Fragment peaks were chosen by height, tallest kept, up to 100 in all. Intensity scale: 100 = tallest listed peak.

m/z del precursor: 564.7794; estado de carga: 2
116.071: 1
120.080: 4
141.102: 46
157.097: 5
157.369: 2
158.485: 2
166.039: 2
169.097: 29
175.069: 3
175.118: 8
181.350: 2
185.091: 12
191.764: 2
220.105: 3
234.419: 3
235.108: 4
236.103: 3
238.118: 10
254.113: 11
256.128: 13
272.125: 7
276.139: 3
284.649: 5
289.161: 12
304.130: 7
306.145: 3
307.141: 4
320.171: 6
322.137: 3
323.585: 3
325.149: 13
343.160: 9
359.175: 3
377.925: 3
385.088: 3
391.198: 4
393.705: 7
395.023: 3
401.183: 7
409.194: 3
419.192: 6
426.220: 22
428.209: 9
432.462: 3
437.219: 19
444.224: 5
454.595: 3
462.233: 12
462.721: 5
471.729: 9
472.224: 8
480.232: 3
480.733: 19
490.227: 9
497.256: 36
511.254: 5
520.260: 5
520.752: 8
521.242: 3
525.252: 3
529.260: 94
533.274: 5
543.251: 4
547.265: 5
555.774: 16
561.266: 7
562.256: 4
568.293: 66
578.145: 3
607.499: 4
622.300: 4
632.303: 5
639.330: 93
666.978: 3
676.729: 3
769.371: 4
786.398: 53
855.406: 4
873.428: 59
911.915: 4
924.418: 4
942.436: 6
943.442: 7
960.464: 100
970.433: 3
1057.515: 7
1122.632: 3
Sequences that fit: {"APSSFAAAHNR": 0.99}
Modified residues: none
Formula: C48H73N17O15
Theoretical neutral mass: 1127.5472 Da
Precursor error: -2.6 ppm
Bonds covered: 10 of 10
Order not shown by the fragments: none
Peak identities:
imm. F	120.080
a2	141.102
internal PS-CO	157.097
b2	169.097
internal SS	175.069
y1	175.118
internal PS	185.091
internal SF	235.108
b3-H2O	238.118
internal PSS-H2O	254.113
b3	256.128
internal PSS	272.125
y5-NH3++	276.139
y5++	284.649
y2	289.161
internal SSF-H2O	304.130
internal SFA	306.145
y6++	320.171
internal SSF	322.137
b4-H2O	325.149
b4	343.160
y7++	393.705
y3-NH3	409.194
internal PSSF	419.192
y3	426.220
y8-H2O++	428.209
y8++	437.219
a5	462.233
y9-H2O++	471.729
y4-NH3	480.232
y9++	480.733
b5	490.227
y4	497.256
y10-H2O++	520.260
y10-NH3++	520.752
y10++	529.260
a6	533.274
b6-H2O	543.251
precursor-H2O++	555.774
b6	561.266
y5	568.293
y6-NH3	622.300
b7	632.303
y6	639.330
y7-NH3	769.371
y7	786.398
y8	873.428
y9-NH3	943.442
y9	960.464
y10	1057.515

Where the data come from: Experimental condition: run type: standard. Fragment ions were generated by HCD. The peptides are synthetic standards.